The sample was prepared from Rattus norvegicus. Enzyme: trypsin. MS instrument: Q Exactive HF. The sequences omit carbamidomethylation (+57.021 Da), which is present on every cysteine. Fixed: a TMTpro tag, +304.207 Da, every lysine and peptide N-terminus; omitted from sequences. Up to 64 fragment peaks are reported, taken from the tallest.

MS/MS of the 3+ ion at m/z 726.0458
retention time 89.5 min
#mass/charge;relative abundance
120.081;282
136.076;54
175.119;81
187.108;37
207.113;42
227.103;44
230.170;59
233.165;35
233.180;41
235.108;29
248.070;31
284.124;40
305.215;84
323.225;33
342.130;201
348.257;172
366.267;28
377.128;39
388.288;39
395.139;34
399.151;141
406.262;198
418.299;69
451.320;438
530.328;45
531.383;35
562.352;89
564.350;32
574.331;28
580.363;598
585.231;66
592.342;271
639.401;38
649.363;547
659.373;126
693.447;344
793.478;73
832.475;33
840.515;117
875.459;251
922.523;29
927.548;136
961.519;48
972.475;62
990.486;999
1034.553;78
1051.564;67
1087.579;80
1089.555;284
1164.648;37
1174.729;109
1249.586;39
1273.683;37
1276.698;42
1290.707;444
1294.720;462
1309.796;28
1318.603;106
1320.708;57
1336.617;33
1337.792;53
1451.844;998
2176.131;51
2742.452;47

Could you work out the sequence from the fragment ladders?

A neutral mass of 2175.116 Da follows from the precursor at m/z 726.0458 with charge 3+.

Reading the y ions from the C-terminus, with water plus a proton (19.018) as the start:
y1 451.320: +432.302 = K(+304.21)
y2 580.363: +129.043 = E
y3 693.447: +113.084 = L/I
y4 840.515: +147.068 = F
y5 927.548: +87.033 = S
y6 1087.579: +160.031 = C(+57.02)
From the final y ion to the full peptide (MH+): 1088.54 = a gap that this step does not resolve

From the N-terminus, the b series, with one proton (1.007) as its origin:
b1 406.262: +405.255 = T with the terminal +304.21
b2 592.342: +186.080 = W
b3 649.363: +57.021 = G
b5 875.459: +226.096 = a gap, perhaps E + P
b6 990.486: +115.027 = D
b7 1089.555: +99.069 = V
b8 1249.586: +160.031 = C(+57.02)
b9 1336.617: +87.031 = S

So far the sequence reads TWG[226.096 Da]DVCSFLEK, with masses in place of the unread parts. Read L as L or I.

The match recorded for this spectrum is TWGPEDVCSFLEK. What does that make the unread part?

226.096: PE, 226.095 by calculation
The whole peptide comes to 2175.117 Da, against 2175.116 measured.

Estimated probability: 99%
Fragment annotation: 990.49 [b6], 580.36 [y2], 649.36 [b3], 451.32 [y1], 693.45 [y3], 1089.56 [b7], 120.08 [F immonium], 592.34 [b2], 875.46 [b5], 342.13 [int(PED)], 406.26 [b1], 399.15 [int(GPED)], 927.55 [y5], 840.52 [y4], 1318.60 [b9-H2O], 562.35 [y2-H2O], 305.22 [tag ion], 1087.58 [y6], 972.48 [b6-H2O], 2176.13 [precursor], 227.10 [int(PE)], 207.11 [int(SF-CO)], 284.12 [int(GPE)], 377.13 [int(CSF-H2O)], 1249.59 [b8], 395.14 [int(CSF)], 1336.62 [b9], 564.35 [a2], 248.07 [int(CS)], 235.11 [int(SF)], 574.33 [b2-H2O]